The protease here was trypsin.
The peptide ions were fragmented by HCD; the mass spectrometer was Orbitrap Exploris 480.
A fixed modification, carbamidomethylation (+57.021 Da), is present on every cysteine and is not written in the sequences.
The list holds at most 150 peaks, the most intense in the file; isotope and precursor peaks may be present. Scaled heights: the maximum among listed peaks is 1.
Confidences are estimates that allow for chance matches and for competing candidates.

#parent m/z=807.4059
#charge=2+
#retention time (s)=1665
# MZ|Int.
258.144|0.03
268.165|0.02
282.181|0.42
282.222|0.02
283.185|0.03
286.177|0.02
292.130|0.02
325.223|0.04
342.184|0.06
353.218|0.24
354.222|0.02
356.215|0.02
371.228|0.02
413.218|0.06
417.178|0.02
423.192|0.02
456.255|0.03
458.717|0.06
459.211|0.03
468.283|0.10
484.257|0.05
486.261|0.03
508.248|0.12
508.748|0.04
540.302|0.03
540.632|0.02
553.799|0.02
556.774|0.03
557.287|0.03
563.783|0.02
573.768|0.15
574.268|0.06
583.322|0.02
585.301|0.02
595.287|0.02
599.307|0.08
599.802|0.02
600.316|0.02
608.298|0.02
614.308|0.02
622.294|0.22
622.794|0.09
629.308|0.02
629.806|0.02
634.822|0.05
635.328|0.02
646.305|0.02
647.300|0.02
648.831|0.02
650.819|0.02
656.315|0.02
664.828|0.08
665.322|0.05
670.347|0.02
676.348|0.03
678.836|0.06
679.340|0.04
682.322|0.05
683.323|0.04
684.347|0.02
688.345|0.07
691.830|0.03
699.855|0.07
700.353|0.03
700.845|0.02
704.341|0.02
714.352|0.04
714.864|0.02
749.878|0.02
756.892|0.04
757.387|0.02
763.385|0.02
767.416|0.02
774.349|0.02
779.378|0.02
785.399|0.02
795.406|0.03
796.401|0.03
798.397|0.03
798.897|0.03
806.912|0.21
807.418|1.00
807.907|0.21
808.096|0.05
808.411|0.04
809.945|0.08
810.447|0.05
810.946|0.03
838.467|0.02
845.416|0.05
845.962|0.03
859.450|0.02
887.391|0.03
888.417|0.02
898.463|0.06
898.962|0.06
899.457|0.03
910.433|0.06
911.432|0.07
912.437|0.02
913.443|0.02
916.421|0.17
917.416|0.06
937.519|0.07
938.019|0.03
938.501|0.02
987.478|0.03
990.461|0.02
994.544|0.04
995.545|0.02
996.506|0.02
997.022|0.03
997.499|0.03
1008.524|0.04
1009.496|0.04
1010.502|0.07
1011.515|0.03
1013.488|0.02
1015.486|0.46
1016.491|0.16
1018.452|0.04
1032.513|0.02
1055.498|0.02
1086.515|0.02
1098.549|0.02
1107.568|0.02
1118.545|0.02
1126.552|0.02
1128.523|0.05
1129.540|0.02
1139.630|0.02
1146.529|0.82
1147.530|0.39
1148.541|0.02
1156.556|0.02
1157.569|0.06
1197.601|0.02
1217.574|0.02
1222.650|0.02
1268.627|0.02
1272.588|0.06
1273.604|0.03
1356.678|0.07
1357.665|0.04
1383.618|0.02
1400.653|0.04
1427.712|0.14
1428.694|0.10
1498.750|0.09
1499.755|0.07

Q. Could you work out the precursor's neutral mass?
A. The value is 1612.797 Da, the product of (m/z − 1.00728) and 2.

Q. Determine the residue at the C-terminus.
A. P = proline.

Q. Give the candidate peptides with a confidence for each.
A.
  KLEDAGCAAVMPLAAP 99%

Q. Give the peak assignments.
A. 258.144: y3; 282.181: PLA internal; 283.185: PLA internal 13C; 342.184: MPL internal; 353.218: b3-H2O; 354.222: b3-H2O 13C; 371.228: b3; 423.192: b8^2; 458.717: b9^2; 468.283: y5; 486.261: b4; 508.248: b10^2; 508.748: b10^2 13C; 557.287: b5; 573.768: b11^2; 574.268: b11^2 13C; 614.308: b6; 622.294: b12^2; 622.794: b12^2 13C; 678.836: b13^2; 679.340: b13^2 13C; 714.352: b14^2; 749.878: b15^2; 774.349: b7; 798.397: parent-H2O^2; 798.897: parent-NH3^2; 916.421: b9; 917.416: b9 13C; 1015.486: b10; 1016.491: b10 13C; 1128.523: b11-H2O; 1146.529: b11; 1147.530: b11 13C; 1148.541: b11 13C2; 1356.678: b13; 1427.712: b14; 1498.750: b15; 1499.755: b15 13C

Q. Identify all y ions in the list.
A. y3 and y5.

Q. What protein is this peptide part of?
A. Thiazole synthase (thiG, Q1D7A6), residues 146 to 161.